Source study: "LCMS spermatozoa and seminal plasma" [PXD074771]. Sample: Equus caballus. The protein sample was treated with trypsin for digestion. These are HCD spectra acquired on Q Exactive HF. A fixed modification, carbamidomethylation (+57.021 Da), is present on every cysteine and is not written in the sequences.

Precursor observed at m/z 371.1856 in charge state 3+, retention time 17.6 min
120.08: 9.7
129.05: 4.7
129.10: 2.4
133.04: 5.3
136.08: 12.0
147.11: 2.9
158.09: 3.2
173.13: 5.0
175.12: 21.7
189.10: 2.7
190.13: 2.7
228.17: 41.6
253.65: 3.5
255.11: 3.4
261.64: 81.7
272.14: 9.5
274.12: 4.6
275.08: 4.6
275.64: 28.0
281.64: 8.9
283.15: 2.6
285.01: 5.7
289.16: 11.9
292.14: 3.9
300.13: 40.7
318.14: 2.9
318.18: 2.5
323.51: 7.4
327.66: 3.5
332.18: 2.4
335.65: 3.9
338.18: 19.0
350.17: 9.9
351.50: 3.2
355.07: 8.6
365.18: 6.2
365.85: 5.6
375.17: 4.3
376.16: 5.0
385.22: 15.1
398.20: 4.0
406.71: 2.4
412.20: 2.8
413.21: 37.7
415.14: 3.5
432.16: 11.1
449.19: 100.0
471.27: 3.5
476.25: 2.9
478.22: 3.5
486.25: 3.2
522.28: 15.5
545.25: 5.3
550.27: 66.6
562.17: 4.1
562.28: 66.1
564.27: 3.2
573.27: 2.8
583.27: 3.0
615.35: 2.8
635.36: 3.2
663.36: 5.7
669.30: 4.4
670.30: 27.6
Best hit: [Formyl]-DRLHLCNR 85%
PTMs: formylation on the N-terminus
Molecular formula: C44H74N18O14S
Calculated monoisotopic mass: 1110.5353 Da
Precursor error: -0.3 ppm
Explained intensity: 62%
Bond coverage: 7 of 7
Protein: Kazal-like domain-containing protein (LOC102149479, A0A9L0S0X5)
Protein's organism: Equus caballus
Measured neutral mass: 1110.535 Da
Fragment matches: 133.04 [imm C(cam)]; 158.09 [y1-NH3]; 175.12 [y1]; 272.14 [a2]; 274.12 [int. LC]; 275.08 [int. CN]; 275.64 [b4^2+]; 281.64 [y4^2+]; 289.16 [y2]; 300.13 [b2]; 323.51 [y7^3+]; 332.18 [b5^2+]; 350.17 [y5^2+]; 365.18 [prec-H2O^3+]; 385.22 [a3]; 398.20 [y6-NH3^2+]; 406.71 [y6^2+]; 412.20 [b6^2+]; 413.21 [b3]; 432.16 [y3-NH3]; 449.19 [y3]; 476.25 [y7-NH3^2+]; 522.28 [a4]; 545.25 [y4-NH3]; 550.27 [b4]; 562.28 [y4]; 635.36 [a5]; 663.36 [b5]